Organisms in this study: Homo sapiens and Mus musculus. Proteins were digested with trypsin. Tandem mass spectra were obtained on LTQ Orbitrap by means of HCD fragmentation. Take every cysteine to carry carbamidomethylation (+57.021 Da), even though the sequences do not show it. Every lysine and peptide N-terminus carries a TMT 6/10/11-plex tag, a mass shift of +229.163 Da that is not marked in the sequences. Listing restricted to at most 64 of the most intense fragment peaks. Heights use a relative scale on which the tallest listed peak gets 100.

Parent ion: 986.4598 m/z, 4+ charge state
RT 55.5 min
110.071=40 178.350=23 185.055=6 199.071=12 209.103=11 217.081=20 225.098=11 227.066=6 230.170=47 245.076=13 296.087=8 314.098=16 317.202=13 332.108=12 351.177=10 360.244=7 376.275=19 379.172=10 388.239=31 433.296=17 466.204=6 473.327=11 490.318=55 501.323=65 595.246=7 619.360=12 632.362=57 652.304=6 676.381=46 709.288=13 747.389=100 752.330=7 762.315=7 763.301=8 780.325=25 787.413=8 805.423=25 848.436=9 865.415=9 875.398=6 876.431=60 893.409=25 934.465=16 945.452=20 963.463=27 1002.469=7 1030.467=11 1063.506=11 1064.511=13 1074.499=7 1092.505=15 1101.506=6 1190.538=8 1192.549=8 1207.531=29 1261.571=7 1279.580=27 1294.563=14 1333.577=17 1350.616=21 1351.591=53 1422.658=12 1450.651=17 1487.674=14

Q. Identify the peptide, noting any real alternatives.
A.
- SALMDESEDSGVIPGSHSENALHASEEEEGEGGK (almost certain)

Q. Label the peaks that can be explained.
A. imm. H 110.071, int. ES-H2O 199.071, int. HA 209.103, int. ES 217.081, int. SH 225.098, int. DE-H2O 227.066, intact tag 230.170, int. DE 245.076, int. DES-H2O 314.098, b(1) 317.202, int. DES 332.108, a(2) 360.244, y(1) 376.275, int. PGSH 379.172, b(2) 388.239, y(2) 433.296, int. PGSHS 466.204, a(3) 473.327, y(3) 490.318, b(3) 501.323, int. PGSHSE 595.246, y(4) 619.360, b(4) 632.362, y(5) 676.381, b(5) 747.389, y(6)-H2O 787.413, y(6) 805.423, a(6) 848.436, b(6) 876.431, y(7) 934.465, b(7)-H2O 945.452, b(7) 963.463, y(8) 1063.506, a(8) 1064.511, b(8)-H2O 1074.499, b(8) 1092.505, y(21)^2+ 1190.538, y(9) 1192.549, b(9) 1207.531, y(10)-H2O 1261.571, y(10) 1279.580, b(10) 1294.563, b(11)-H2O 1333.577, y(11) 1350.616, b(11) 1351.591, a(12) 1422.658, b(12) 1450.651, y(12) 1487.674

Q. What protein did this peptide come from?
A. Serine/threonine-protein kinase D2 (PRKD2, Q9BZL6, Homo sapiens), residues 338 to 371.

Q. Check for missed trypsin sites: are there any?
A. No.

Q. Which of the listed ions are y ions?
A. y1, y2, y3, y4, y5, y6, y7, y8, y9, y10, y11, y12 and y21.

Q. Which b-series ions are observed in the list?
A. b1, b2, b3, b4, b5, b6, b7, b8, b9, b10, b11 and b12.